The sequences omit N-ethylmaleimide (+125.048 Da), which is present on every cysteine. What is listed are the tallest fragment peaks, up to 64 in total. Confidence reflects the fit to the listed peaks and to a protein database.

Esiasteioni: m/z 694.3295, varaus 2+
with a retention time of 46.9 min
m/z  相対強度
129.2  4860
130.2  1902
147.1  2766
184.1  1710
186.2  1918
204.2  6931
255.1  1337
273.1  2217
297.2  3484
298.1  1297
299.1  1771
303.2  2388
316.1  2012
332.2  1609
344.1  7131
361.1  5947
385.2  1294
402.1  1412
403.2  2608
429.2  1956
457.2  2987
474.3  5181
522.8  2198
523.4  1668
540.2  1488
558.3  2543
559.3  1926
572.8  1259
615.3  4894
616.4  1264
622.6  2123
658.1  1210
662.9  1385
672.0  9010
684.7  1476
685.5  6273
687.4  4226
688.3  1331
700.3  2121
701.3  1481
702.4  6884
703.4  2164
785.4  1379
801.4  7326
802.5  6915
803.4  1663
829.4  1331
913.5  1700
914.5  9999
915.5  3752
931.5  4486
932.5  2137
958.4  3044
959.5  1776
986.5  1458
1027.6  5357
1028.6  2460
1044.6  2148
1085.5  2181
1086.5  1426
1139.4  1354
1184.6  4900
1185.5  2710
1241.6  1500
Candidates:
1. CDLEDERVVGK, confident
PTMs: only the fixed ones
Molecular formula: C57H94N16O22S
Calculated monoisotopic mass: 1386.6449 Da
Backbone bonds with an ion: 8 of 10
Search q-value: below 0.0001
Measured neutral mass: 1386.644 Da
Order not shown by the fragments: C1-D2, E6-R7
Peak annotations:
ion	m/z
y(1)-H2O	129.2
y(1)	147.1
y(2)-H2O	186.2
y(2)	204.2
y(3)	303.2
a(2)	316.1
b(2)	344.1
y(4)-NH3	385.2
y(4) or y(7)^2	402.1
a(3)	429.2
b(3)	457.2
y(9)^2	522.8
a(4) or y(5)	558.3
p-H2O^2	685.5
y(6)	687.4
y(6) 13C	688.3
y(7)-NH3	785.4
y(7)	802.5
y(7) 13C	803.4
y(8)-H2O	913.5
y(8)	931.5
y(8) 13C	932.5
b(7)	986.5
y(9)	1044.6
b(8)	1085.5
b(8) 13C	1086.5
b(9)	1184.6
b(9) 13C	1185.5
b(10)	1241.6

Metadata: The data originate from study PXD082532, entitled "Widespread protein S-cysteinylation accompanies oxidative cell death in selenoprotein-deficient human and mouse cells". Species in the dataset: Homo sapiens and Mus musculus. The study asks whether disrupting selenocysteine metabolism upstream of GPX4 drives oxidative cell death, measuring protein S-cysteinylation. PSTK-knockout human HT-1080 cells and Txnrd1-knockout mouse Pfa1 cells were treated with or without buthionine sulfoximine to deplete glutathione, in the presence of liproxstatin-1, and cysteinylated, NEM-capped and unmodified cysteines were quantified in the same run. Recorded for this sample: extract: in-gel tryptic digest. The protein sample was treated with trypsin for digestion. Setup: Orbitrap Fusion Lumos, HCD. Low-resolution MS/MS; allow 0.5 m/z on fragment masses.